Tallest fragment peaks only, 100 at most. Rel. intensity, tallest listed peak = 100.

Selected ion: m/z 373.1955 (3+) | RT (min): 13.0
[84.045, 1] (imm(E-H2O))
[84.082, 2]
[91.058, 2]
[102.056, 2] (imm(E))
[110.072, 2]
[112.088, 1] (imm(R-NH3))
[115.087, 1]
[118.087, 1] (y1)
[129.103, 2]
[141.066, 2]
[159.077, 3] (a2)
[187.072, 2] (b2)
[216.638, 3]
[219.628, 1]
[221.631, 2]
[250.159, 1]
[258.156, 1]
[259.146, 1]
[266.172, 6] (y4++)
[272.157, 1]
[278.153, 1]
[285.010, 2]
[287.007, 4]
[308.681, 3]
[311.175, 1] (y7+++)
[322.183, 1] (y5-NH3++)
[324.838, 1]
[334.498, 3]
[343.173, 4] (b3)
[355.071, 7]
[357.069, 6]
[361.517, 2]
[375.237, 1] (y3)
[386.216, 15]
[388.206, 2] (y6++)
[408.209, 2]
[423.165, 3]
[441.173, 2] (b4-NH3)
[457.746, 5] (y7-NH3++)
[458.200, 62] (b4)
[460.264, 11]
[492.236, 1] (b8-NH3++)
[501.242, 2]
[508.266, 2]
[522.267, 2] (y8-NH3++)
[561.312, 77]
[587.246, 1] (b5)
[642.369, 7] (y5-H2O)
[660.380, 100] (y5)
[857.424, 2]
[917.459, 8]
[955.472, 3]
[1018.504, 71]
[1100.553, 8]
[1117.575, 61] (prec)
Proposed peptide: GERDERRTV
Certainty: confident
PTMs: none; Monoisotopic mass: 1116.5636 Da; Explained intensity: 51%; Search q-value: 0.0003; Protein match: SAFB-like transcription modulator (SLTM, Q9NWH9); Location: 848-856; Observed mass: 1116.565 Da; Residues whose order the peaks leave open: G1-E2, R7-T8

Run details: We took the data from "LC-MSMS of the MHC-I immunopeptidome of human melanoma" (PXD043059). In terms of species, the sample is from Homo sapiens. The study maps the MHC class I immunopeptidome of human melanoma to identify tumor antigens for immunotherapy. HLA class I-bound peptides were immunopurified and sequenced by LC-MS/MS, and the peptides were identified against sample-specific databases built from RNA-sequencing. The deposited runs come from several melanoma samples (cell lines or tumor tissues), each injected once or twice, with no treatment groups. Recorded for this sample: extract: MHC class I immunoprecipitated peptides. Protease: none. Instrument for these spectra: orbitrap.